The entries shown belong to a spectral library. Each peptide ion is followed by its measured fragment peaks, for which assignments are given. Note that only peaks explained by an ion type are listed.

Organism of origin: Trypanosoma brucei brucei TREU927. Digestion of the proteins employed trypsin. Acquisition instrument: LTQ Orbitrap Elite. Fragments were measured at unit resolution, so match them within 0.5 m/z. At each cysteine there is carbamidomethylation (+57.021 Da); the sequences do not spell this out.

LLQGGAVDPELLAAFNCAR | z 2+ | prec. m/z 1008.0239
355.23 (31) = b3
406.24 (32) = y3
412.28 (45) = b4
520.30 (153) = y4
540.32 (69) = b6
611.46 (41) = a7
639.37 (121) = b7
667.29 (209) = y5
668.14 (33) = y5 M+1
736.50 (46) = b8-H2O
738.36 (345) = y6
739.40 (62) = y6 M+1
754.45 (264) = b8
755.49 (39) = b8 M+1
809.36 (378) = y7
810.35 (47) = y7 M+1
895.17 (148) = y17 2+
922.44 (237) = y8
923.51 (49) = y8 M+1
980.60 (53) = b10
981.53 (29) = b10 M+1
1035.63 (123) = y9
1036.68 (39) = y9 M+1
1093.66 (71) = b11
1206.70 (117) = b12
1207.70 (47) = b12 M+1
1261.62 (999) = y11
1262.66 (281) = y11 M+1
1277.70 (102) = b13
1278.84 (48) = b13 M+1
1348.87 (56) = b14
1376.73 (591) = y12
1377.75 (205) = y12 M+1
1475.75 (300) = y13
1476.89 (95) = y13 M+1
1495.86 (50) = b15
1496.92 (34) = b15 M+1
1603.89 (39) = y15
1660.85 (101) = y16
1661.82 (36) = y16 M+1
Certainty: 99%

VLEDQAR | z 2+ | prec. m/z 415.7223
175.12 (86) = y1
185.10 (397) = a2
213.16 (372) = b2
246.22 (31) = y2
342.25 (92) = b3
374.19 (40) = y3
406.58 (176) = precursor-H2O 2+
489.25 (180) = y4
490.30 (26) = y4 M+1
618.30 (999) = y5
619.29 (170) = y5 M+1
731.44 (44) = y6
732.49 (25) = y6 M+1
Certainty: 99%